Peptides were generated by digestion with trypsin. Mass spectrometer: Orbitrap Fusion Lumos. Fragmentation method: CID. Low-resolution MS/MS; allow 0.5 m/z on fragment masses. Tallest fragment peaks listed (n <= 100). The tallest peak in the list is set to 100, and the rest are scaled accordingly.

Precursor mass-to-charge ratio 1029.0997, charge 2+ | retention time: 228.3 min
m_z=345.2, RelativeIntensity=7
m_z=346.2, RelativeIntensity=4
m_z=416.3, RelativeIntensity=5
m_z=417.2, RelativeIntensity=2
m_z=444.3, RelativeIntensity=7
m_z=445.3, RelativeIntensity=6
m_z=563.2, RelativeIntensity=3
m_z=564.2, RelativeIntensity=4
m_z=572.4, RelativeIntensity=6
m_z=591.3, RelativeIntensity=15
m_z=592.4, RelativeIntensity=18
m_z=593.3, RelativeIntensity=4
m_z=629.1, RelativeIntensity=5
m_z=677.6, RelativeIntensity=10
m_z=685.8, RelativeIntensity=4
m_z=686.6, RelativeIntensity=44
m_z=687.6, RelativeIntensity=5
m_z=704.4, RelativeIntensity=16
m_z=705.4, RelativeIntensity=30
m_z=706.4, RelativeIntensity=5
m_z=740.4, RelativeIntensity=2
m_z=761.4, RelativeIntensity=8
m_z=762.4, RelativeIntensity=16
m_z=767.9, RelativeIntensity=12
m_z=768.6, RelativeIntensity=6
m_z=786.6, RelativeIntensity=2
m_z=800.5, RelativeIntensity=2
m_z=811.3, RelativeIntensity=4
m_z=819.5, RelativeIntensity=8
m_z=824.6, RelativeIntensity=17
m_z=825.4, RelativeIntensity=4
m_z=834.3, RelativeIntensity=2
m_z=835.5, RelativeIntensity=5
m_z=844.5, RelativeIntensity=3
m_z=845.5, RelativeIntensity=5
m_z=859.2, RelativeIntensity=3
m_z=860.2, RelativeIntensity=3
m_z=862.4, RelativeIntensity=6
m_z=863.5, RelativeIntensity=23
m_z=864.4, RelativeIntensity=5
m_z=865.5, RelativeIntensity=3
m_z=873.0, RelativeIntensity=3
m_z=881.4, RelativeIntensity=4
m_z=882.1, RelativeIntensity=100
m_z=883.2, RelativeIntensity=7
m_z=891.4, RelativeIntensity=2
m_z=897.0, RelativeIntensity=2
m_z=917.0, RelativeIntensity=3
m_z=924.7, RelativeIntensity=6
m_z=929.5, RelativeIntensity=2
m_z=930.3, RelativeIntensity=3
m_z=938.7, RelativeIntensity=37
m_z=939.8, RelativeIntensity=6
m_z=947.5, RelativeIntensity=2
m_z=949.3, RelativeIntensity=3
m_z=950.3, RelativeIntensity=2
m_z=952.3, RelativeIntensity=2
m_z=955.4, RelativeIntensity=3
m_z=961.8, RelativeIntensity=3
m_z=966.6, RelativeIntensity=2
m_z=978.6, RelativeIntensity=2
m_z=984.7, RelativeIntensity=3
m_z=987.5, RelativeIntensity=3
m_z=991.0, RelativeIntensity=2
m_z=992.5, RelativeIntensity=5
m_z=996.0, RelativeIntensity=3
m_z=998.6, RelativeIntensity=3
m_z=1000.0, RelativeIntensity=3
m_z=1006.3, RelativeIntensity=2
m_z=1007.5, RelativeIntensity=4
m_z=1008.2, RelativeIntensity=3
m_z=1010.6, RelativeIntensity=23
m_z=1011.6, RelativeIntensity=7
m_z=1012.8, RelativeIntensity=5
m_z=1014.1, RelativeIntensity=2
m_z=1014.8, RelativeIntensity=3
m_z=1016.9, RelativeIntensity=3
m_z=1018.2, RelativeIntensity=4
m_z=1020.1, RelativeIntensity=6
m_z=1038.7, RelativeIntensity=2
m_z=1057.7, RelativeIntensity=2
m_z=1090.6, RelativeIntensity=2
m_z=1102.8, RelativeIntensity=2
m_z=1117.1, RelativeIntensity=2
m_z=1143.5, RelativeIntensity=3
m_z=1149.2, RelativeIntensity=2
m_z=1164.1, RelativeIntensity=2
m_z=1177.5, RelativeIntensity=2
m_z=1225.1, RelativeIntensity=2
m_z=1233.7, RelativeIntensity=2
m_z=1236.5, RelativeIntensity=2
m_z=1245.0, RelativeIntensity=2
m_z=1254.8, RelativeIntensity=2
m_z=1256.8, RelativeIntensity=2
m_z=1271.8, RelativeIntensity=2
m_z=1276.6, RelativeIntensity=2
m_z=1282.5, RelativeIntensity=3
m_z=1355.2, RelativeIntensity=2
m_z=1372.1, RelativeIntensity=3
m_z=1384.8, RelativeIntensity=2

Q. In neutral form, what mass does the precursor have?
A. The value is 2056.185 Da, the product of (m/z − 1.00728) and 2.

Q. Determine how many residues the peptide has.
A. 13 residues long.

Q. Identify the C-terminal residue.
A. Tyrosine (Y).

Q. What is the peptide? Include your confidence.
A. (tmt)-TLQTLK(tmt)LDYIDLY
P(correct): 0.99
Close rivals: none

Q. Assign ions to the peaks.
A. 1271.8: y8 | 444.3: b2 | 572.4: b3 | 786.6: b5 | 1256.8: b7 | 767.9: b9²⁺ | 824.6: b10²⁺ | 882.1: b11²⁺ | 938.7: b12²⁺ | 768.6: b5-H2O | 677.6: b8-H2O²⁺ | 416.3: a2 | 686.6: y5 or b8²⁺

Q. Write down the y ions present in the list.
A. y8.